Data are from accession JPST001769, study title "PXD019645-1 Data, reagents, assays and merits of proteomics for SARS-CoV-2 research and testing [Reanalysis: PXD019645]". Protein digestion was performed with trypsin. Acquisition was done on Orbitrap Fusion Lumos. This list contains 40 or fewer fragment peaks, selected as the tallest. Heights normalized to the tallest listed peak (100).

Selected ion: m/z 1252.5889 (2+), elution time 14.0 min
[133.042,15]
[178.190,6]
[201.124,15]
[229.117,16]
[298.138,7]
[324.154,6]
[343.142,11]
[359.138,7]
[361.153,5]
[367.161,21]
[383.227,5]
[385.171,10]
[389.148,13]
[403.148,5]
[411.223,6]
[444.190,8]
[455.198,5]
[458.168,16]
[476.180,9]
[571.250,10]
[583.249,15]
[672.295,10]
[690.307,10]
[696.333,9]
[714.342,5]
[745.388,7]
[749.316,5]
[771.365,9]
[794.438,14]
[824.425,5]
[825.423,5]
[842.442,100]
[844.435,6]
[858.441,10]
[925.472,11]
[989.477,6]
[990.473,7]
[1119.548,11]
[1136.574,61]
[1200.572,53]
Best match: DLC(cam)SITVSGEEIPNM(ox)PPEMQLK
Reliability: 0.90
Competing matches: none
Mods: carbamidomethylation on C3 and oxidation on M15 | Error: -0.5 ppm | Intensity explained: 72%
Explained peaks: 842.44 (y7) | 1136.57 (y10-CH4SO) | 1200.57 (y10) | 229.12 (b2) | 458.17 (b4-H2O) | 133.04 (C(cam) immonium) | 583.25 (internal PPEMQ) | 201.12 (a2) | 389.15 (b3) | 571.25 (b5-H2O) | 690.31 (b6) | 672.30 (b6-H2O) | 476.18 (b4) | 771.37 (b7-H2O) | 696.33 (internal PPEMQL) | 359.14 (internal PNM(ox)) | 745.39 (y6) | 324.15 (internal PPE) | 989.48 (y8) | 824.43 (y7-H2O) | 361.15 (a3)